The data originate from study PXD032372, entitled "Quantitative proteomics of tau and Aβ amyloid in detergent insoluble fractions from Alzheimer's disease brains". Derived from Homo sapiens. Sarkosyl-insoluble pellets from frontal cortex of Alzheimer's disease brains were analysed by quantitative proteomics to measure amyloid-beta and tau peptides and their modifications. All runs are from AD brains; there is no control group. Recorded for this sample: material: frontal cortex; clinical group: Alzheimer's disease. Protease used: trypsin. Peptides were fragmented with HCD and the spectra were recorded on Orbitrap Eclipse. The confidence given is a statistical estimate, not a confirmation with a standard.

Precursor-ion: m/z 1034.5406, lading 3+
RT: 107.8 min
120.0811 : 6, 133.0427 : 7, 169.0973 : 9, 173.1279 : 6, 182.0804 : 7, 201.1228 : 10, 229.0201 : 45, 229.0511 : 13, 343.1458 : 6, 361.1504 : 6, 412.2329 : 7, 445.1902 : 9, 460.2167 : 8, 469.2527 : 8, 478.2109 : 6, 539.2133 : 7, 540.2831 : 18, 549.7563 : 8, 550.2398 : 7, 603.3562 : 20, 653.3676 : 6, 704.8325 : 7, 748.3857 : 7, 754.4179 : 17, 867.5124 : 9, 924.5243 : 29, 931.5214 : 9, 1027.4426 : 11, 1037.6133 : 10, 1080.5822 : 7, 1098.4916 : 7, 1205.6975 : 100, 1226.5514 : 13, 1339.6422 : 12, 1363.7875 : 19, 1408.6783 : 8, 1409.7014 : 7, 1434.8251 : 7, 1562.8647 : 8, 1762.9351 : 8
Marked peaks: y3 at 412.23; y4 at 469.25; y5 at 540.28; y6 at 653.37; y7 at 754.42; y8 at 867.51; y9 at 924.52; y10 at 1037.61; y12 at 1205.70; y12(2+) at 603.36; y15 at 1562.86; y17 at 1762.94; b4 at 478.21; b9 at 1027.44; b10 at 1098.49; b11 at 1226.55; b12 at 1339.64; b13-H2O at 1408.68; int PA at 169.10; int LS-CO at 173.13; int LS at 201.12; int SLED at 445.19; imm(F) at 120.08; imm(C(cam)) at 133.04
Top hit: FGLC[Carbamidomethyl]TFSDVAQLSLEDLPALGITLAGHQK 99%
Modified residues: carbamidomethylation on C4 | Elemental formula: C139H221N35O43S | Calculated mass: 3100.5903 Da | Intensity explained: 67% | Backbone bonds with an ion: 15 of 28 | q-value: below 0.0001 | Protein match: Ephrin type-B receptor 6 (EPHB6, O15197) | Protein positions: 972-1000 | Measured neutral mass: 3100.600 Da